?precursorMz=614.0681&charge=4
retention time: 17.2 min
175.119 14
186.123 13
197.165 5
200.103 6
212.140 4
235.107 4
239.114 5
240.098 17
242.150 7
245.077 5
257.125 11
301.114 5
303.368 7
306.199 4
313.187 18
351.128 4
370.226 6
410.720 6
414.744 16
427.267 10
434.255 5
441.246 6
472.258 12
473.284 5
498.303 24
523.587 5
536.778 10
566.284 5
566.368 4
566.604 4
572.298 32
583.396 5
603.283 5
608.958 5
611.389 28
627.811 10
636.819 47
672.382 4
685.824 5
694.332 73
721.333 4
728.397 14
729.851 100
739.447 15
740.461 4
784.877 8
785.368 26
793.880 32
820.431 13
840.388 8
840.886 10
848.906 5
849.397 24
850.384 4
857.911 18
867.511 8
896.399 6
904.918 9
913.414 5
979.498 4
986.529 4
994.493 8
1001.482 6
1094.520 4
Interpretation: [Carbamidomethyl]-KIQALQQQADEAEDRAQGLQR
Match confidence: 45%
Alternative assignments: K[Carbamidomethyl]IQALQQQADEAEDRAQGLQR (45%)
Observed mass: 2452.243 Da
Assigned peaks for the leading candidate: 175.119 [y1]; 186.123 [b1]; 200.103 [int. QA]; 242.150 [int. IQ]; 245.077 [int. DE]; 257.125 [int. QQ]; 306.199 [b5^2]; 313.187 [int. IQA]; 370.226 [b6^2]; 414.744 [y7^2]; 427.267 [b3]; 434.255 [b7^2]; 441.246 [int. QALQ]; 472.258 [y8^2]; 473.284 [y4]; 498.303 [b4]; 536.778 [y9^2]; 572.298 [y10^2]; 583.396 [a5]; 611.389 [b5]; 627.811 [y11-18^2]; 636.819 [y11^2]; 672.382 [y6]; 685.824 [y12-17^2]; 694.332 [y12^2]; 721.333 [y13-17^2]; 729.851 [y13^2]; 739.447 [b6]; 784.877 [y14-18^2]; 785.368 [y14-17^2]; 793.880 [y14^2]; 848.906 [y15-18^2]; 849.397 [y15-17^2]; 857.911 [y15^2]; 867.511 [b7]

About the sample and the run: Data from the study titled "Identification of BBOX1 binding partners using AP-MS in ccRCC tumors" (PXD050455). The sample analysed here came from Homo sapiens. Sample details: material: cell-derived xenograft tumor; extract: HA-agarose immunoprecipitate, tryptic digest. Digestion enzyme: trypsin. Mass spectrometer: Q Exactive HF. Fragmentation method: HCD.